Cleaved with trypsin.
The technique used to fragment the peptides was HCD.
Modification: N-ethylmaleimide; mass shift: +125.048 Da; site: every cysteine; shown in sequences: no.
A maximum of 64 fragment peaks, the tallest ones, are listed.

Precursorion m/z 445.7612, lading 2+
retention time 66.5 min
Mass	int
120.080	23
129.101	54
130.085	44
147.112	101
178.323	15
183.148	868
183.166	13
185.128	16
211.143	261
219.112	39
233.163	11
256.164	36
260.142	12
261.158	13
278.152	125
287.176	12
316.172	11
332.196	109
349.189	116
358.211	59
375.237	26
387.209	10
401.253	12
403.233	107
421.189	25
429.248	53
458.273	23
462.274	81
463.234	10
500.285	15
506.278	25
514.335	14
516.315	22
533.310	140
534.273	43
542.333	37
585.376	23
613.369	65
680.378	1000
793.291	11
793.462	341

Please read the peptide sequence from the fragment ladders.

For the precursor at m/z 445.7612 in charge state 2+, the neutral mass is 889.508 Da.

The y series goes from the C-terminus, and its starting value is water plus a proton (19.018):
y1 147.112: +128.094 = K
y2 278.152: +131.040 = M
y3 349.189: +71.037 = A
y4 462.274: +113.085 = L/I
y5 533.310: +71.036 = A
y6 680.378: +147.068 = F
y7 793.462: +113.084 = L/I
Subtracting the last y ion from MH+: 97.05 = P

b series from the N-terminal end, starting value H+ (1.007):
b2 211.143: +210.136 = perhaps L/I + P (order unknown)
b3 358.211: +147.068 = F
b4 429.248: +71.037 = A
b5 542.333: +113.085 = L/I
b6 613.369: +71.036 = A
MH+ - H2O - last b ion: 259.14 = perhaps K + M (order unknown)

The peptide PIFALAMK is the match, with a theoretical mass of 889.510 Da. The masses do not tell L from I, so that choice is not read from the ladders.

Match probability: 99%
Fragment ions: 120.080 [F immonium], 129.101 [y1-H2O], 130.085 [y1-NH3], 147.112 [y1], 183.148 [a2], 185.128 [int AL], 211.143 [b2], 219.112 [int FA], 233.163 [int IF-CO], 256.164 [int ALA], 260.142 [y2-H2O], 261.158 [int IF], 278.152 [y2], 332.196 [int IFA], 349.189 [y3], 358.211 [b3], 401.253 [a4], 403.233 [int FALA], 429.248 [b4], 462.274 [y4], 514.335 [a5], 533.310 [y5], 542.333 [b5], 585.376 [a6], 613.369 [b6], 680.378 [y6], 793.462 [y7]